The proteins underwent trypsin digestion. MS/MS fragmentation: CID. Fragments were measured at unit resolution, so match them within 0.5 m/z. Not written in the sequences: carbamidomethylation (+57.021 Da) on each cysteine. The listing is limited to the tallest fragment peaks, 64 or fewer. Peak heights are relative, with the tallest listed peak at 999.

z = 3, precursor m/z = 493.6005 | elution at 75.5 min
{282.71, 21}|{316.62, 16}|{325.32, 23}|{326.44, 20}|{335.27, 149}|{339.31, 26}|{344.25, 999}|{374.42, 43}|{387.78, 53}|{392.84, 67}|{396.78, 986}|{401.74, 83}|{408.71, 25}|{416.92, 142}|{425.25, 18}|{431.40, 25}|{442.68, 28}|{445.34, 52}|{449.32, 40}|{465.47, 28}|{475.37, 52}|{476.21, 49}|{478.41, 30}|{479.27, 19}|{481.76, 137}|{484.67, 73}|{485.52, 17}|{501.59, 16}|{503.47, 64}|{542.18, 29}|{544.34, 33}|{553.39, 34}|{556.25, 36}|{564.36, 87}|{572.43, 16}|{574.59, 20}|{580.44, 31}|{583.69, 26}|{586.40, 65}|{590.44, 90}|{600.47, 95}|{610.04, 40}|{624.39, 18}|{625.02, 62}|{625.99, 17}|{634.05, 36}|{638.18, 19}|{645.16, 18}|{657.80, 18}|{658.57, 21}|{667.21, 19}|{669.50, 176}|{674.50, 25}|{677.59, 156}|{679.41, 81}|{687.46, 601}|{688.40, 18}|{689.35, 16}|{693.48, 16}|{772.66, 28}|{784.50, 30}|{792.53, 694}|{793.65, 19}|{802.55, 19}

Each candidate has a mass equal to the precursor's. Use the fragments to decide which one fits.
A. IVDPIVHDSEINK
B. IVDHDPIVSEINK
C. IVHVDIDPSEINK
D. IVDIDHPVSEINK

Answer: C, IVHVDIDPSEINK. Looking at matched b and y ions, we get 10 for A, 15 for B, 19 for C and 11 for D.

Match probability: 99%
Peak assignments: {"y(6)++": 344.25, "b(7)++": 396.78, "b(7)": 792.53, "y(6)": 687.46, "y(6)-H2O": 669.50, "b(6)": 677.59, "y(6)-H2O++": 335.27, "y(5)": 590.44, "b(5)": 564.36, "y(7)++": 401.74, "y(4)": 503.47, "y(3)": 374.42, "b(11)++": 610.04, "y(11)++": 634.05, "b(10)++": 553.39, "b(6)++": 339.31, "b(4)-H2O": 431.40, "b(7) M+1": 793.65, "y(6) M+1": 688.40}